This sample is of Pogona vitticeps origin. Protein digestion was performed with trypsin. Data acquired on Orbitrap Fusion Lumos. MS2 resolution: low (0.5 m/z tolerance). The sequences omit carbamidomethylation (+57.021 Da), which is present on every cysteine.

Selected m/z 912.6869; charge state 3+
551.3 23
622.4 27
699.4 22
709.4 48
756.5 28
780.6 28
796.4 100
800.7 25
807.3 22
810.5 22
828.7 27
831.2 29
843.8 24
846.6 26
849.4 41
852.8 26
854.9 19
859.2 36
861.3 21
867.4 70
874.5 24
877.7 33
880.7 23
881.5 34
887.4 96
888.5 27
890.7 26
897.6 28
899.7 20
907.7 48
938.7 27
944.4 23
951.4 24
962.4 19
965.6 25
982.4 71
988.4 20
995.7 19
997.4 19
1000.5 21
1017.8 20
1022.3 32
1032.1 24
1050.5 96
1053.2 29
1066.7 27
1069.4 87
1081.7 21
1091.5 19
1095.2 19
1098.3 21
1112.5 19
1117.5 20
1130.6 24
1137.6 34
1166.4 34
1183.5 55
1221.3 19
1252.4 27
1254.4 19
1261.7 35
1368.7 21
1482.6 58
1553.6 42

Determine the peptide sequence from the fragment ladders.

The precursor sits at m/z 912.6869 with charge 3+, so the neutral mass is 2735.039 Da.

The y-ion series, read from the C-terminus, with a start of 19.018 (water plus a proton):
y? 551.3: +532.3 = residues not identified by this step
y? 622.4: +71.1 = A
y? 709.4: +87.0 = S
y? 796.4: +87.0 = S
y? 867.4: +71.0 = A
y? 982.4: +115.0 = D
y? 1069.4: +87.0 = S
y? 1183.5: +114.1 = N
y? 1254.4: +70.9 = A
Step from the last y ion to MH+: 1481.6 = residues not identified by this step

Series: b; read from: N-terminus; start: a proton (1.007):
b? 699.4: +698.4 = residues not identified by this step
b? 756.5: +57.1 = G
b? 887.4: +130.9 = M
b? 1050.5: +163.1 = Y
b? 1137.6: +87.1 = S
b? 1252.4: +114.8 = D
b? 1482.6: +230.2 = perhaps D + D, or E + T, or M + V (order unknown)
b? 1553.6: +71.0 = A

Reading, N- to C-terminus: (698.4 Da)GMYSD(230.2 Da)ANSDASSA(532.3 Da) (unresolved stretches are given as masses).

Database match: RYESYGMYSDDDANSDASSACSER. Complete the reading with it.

RYESY accounts for the 698.4 gap (calc. 698.302).
DD accounts for the 230.2 gap (calc. 230.054).
C[Carbamidomethyl]SER accounts for the 532.3 gap (calc. 532.206).
The peptide's calculated mass is 2735.035 Da.

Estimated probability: 0.99
Identified fragments:
mz,ion
551.3,y4
622.4,y5
699.4,b5
709.4,y6
756.5,b6
796.4,y7
800.7,y15^2+
843.8,y16^2+
849.4,y8-H2O
867.4,y8
877.7,b15^2+
887.4,b7
888.5,b7 isotope
982.4,y9
1050.5,b8
1069.4,y10
1137.6,b9
1166.4,y11-NH3
1183.5,y11
1252.4,b10
1254.4,y12
1482.6,b12
1553.6,b13